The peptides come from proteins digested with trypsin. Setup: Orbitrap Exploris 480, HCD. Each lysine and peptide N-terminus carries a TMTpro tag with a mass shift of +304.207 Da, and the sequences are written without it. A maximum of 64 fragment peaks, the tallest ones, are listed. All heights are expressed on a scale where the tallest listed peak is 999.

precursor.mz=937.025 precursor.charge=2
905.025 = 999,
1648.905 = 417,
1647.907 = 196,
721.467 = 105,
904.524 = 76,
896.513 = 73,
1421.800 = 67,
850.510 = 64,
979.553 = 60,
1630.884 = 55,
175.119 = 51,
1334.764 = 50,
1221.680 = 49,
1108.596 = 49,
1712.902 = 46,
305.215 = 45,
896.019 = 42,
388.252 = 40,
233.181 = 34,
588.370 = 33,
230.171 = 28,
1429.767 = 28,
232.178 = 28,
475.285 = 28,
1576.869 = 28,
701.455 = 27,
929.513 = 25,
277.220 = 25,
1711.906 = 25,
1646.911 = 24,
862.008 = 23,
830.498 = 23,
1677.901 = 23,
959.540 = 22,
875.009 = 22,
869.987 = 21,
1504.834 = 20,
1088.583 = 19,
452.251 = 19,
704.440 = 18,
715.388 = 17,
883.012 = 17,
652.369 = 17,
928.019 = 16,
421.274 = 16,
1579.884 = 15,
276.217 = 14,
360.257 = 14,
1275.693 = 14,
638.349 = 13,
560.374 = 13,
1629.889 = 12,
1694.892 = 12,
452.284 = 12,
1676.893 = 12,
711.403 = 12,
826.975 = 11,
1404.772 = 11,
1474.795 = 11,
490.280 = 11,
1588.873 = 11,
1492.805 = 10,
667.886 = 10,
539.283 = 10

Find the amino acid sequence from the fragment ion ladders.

Precursor m/z = 937.025, charge = 2+, neutral mass = 1872.035 Da.

y fragments, read from the C-terminus, starting with one water and one proton (19.018):
y1 175.119: +156.101 = R
y ion 721.467: +546.348 = a gap consistent with K(+304.21) + N
y ion 850.510: +129.043 = E
y ion 979.553: +129.043 = E
y ion 1108.596: +129.043 = E
y ion 1221.680: +113.084 = L/I
y ion 1334.764: +113.084 = L/I
y ion 1421.800: +87.036 = S
Gap from the last y ion to MH+: 451.24 = M(+15.99) with the terminal +304.21

Stepping through the b ions from the N-terminus, beginning from a proton (1.007):
b1 452.251: +451.244 = M(+15.99) with the terminal +304.21
b2 539.283: +87.032 = S
b3 652.369: +113.086 = L/I

The steps fix M(ox)SLLEEE(546.348 Da)R, where a mass stands for residues that they leave open. Any L could be I.

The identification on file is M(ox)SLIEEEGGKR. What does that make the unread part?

Gap 546.348 -> GGK(tmtpro) (546.345)
Total: 1872.027 Da calculated, 1872.035 Da from the precursor.

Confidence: secure
Fragment matches: y1 at 175.119, cleaved tag at 305.215, b1 at 452.251, b2-CH4SO at 475.285, y6 2+ at 490.280, b2 at 539.283, b3-CH4SO at 588.370, b3 at 652.369, y9 2+ at 667.886, b4-CH4SO at 701.455, y4-NH3 at 704.440, y10 2+ at 711.403, y4 at 721.467, b5-CH4SO at 830.498, y5 at 850.510, precursor-CH4SO 2+ at 905.025, precursor-H2O 2+ at 928.019, b6-CH4SO at 959.540, y6 at 979.553, b7-CH4SO at 1088.583, y7 at 1108.596, y8 at 1221.680, y9 at 1334.764, y10-NH3 at 1404.772, y10 at 1421.800